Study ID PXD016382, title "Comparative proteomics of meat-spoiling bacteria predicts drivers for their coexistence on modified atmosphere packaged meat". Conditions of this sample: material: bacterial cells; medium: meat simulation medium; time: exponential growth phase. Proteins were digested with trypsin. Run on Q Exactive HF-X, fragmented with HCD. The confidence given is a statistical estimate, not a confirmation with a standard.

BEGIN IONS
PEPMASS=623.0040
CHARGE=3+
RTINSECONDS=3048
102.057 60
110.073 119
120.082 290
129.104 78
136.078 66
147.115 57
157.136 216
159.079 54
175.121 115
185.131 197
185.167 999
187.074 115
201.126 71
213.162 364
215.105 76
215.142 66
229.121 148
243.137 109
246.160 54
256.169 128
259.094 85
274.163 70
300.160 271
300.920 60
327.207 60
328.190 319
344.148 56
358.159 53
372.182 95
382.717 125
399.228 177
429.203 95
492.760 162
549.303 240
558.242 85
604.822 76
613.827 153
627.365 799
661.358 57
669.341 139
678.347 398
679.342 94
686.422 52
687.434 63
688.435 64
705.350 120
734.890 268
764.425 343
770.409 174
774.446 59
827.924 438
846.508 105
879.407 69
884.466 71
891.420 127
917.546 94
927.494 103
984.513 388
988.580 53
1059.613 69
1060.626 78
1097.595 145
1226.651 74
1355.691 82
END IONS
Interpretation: VLDAIEELGYHPNAVAR (confident)
Modified residues: none; Formula: C83H131N23O26; Theoretical neutral mass: 1865.9636 Da; Mass error: +14.2 ppm; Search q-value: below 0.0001; Observed mass: 1865.990 Da; Order not shown by the fragments: P12-V15
Fragment matches: Imm-E 102.057; Imm-H 110.073; Imm-Y 136.078; internal-DA-CO 159.079; y1 175.121; a2 185.167; internal-DA 187.074; internal-LD-CO 201.126; b2 213.162; internal-IE-CO 215.142; internal-LD 229.121; internal-IE 243.137; y2 246.160; internal-EE 259.094; internal-LDA 300.160; b3 328.190; internal-IEE 372.182; y7++ 382.717; b4 399.228; internal-DAIE 429.203; y9++ 492.760; y10++ 549.303; y11-H2O++ 604.822; y11++ 613.827; y6 627.365; y12++ 678.347; y13++ 734.890; y7 764.425; y14++ 770.409; y15++ 827.924; y16++ 884.466; y8 927.494; y9 984.513; y10 1097.595; y11 1226.651; y12 1355.691
Probably co-isolated: ALAAAGLEVTSIK (2+), giving y1 147.115; b2 185.131; b3 256.169; b4 327.207; y8 846.508; y9 917.546; y10 988.580; y11 1059.613